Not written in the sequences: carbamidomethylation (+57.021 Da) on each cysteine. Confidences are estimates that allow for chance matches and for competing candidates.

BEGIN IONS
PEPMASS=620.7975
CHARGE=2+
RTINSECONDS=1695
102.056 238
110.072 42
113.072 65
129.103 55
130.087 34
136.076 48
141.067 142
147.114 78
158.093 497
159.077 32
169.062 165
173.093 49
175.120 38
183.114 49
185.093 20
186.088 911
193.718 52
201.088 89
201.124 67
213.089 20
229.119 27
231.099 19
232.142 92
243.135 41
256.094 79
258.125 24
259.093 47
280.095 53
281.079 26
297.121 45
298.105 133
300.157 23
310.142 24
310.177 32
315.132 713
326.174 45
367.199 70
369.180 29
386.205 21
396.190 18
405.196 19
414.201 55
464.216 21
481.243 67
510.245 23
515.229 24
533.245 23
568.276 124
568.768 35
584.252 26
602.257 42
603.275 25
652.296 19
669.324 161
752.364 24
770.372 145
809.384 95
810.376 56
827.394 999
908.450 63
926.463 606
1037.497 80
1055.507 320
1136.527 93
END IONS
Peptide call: NAEVGTTSNGYK, firm, 99%
Mods: none
Formula: C51H81N15O21
Monoisotopic mass: 1239.5731 Da
Precursor mass error: +5.9 ppm
Matched intensity: 85%
Bond coverage: 10 of 11
Source protein: Desmocollin-2 (DSC2, Q02487)
Protein positions: 483-494
Organism: Homo sapiens
Peak identities: 147.11 (y1); 310.18 (y2); 367.20 (y3); 481.24 (y4); 568.28 (y5); 669.32 (y6); 770.37 (y7); 827.39 (y8); 926.46 (y9); 1055.51 (y10); 186.09 (b2); 315.13 (b3); 414.20 (b4); 129.10 (y1-18); 130.09 (y1-17); 464.22 (y4-17); 652.30 (y6-17); 752.36 (y7-18); 809.38 (y8-18); 405.20 (y8-18^2); 908.45 (y9-18); 1037.50 (y10-18); 169.06 (b2-17); 297.12 (b3-18); 298.11 (b3-17); 396.19 (b4-18); 158.09 (a2); 386.21 (a4); 141.07 (internal-GT-18); 159.08 (internal-GT); 173.09 (internal-AE-28); 201.09 (internal-AE); 201.12 (internal-EV-28); 229.12 (internal-EV); 300.16 (internal-AEV); 102.06 (Imm-E); 136.08 (Imm-Y)

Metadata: Taxonomy: Homo sapiens. Experimental condition: material: saliva; clinical group: healthy. Fragmentation was done with HCD.